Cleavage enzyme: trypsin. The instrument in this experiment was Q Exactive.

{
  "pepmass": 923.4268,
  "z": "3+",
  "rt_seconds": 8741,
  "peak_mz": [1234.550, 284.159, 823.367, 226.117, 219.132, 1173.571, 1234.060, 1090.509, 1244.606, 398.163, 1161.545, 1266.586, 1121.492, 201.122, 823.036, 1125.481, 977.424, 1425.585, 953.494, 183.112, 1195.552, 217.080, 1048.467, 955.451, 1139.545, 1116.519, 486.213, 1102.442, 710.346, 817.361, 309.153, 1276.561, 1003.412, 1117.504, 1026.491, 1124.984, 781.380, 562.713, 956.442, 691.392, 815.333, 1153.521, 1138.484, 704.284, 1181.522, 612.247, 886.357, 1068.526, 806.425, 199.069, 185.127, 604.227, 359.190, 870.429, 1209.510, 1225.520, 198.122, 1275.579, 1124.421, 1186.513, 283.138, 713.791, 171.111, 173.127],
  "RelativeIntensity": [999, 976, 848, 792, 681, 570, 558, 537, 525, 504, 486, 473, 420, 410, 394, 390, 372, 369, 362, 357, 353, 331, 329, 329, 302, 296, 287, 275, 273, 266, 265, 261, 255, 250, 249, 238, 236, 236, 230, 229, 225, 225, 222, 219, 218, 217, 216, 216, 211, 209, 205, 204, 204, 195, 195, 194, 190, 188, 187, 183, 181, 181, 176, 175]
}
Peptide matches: unidentified
Neutral mass: 2767.259 Da